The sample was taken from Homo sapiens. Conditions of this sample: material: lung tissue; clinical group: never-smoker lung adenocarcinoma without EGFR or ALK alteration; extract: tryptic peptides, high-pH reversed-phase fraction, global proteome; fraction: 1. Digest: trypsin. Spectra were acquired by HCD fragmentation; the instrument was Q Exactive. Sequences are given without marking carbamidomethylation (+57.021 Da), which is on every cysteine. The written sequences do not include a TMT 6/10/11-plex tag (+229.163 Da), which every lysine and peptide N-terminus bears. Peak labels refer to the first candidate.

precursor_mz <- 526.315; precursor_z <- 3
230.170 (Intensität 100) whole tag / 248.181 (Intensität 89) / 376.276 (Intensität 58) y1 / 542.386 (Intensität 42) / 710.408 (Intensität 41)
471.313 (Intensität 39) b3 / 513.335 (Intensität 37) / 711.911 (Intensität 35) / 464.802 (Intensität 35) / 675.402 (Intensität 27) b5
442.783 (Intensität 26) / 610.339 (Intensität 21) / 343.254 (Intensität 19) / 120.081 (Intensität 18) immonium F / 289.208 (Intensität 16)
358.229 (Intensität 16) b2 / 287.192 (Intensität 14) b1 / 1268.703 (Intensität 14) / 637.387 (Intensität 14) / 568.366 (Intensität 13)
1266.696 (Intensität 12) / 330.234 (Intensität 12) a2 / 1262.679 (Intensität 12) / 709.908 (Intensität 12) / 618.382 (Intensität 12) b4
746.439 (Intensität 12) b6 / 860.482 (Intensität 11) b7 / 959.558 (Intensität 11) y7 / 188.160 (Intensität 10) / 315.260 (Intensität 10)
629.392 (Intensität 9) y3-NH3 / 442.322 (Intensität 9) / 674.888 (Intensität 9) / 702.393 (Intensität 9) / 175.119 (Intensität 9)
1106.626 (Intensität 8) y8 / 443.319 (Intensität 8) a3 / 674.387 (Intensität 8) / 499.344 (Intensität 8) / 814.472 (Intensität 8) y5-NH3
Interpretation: GALFGANANRK
Certainty: confident
Could also be: none
Elemental formula: C64[13C]8H119N19[15N]2O18
Calculated mass: 1575.9251 Da
Share of listed intensity explained: 41%
Backbone bonds with an ion: 8 of 10
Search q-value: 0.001
Taxon: Homo sapiens